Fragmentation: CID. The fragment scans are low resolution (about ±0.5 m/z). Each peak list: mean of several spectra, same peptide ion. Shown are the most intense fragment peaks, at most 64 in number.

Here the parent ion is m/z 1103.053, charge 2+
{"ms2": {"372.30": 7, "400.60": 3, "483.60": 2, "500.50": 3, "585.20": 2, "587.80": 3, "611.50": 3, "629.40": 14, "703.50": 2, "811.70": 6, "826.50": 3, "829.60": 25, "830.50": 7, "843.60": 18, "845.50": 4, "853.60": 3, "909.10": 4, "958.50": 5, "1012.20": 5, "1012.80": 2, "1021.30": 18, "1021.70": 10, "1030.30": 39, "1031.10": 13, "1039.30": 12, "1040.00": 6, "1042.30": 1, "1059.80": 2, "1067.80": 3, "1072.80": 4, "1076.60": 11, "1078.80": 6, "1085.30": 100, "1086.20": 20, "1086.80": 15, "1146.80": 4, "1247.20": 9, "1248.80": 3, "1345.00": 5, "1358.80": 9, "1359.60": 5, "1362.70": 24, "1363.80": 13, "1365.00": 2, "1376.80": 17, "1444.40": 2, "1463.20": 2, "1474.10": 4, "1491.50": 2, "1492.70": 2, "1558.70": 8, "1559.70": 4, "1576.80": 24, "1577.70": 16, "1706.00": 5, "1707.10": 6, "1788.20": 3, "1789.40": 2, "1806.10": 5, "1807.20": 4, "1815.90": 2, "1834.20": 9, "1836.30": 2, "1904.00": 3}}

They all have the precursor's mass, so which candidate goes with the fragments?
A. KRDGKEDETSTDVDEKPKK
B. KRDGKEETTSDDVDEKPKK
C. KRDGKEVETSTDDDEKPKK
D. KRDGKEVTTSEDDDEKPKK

The answer is A, KRDGKEDETSTDVDEKPKK.

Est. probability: 0.99
Annotation:
500.50 y4+
629.40 y5+
843.60 y7+
1376.80 y12+
1806.10 y16+
1039.30 y18++
829.60 b7+
1362.70 b12+
1576.80 b14+
1706.00 b15+
853.60 b15++
1834.20 b16+
611.50 y5-H2O+
826.50 y7-NH3+
1358.80 y12-H2O+
1904.00 y17-NH3+
1558.70 b14-H2O+
1815.90 b16-H2O+
1021.30 b18-H2O++
1030.30 b18++ or y18-H2O++
830.50 b7+ isotope
1363.80 b12+ isotope
1577.70 b14+ isotope
1707.10 b15+ isotope
1807.20 y16+ isotope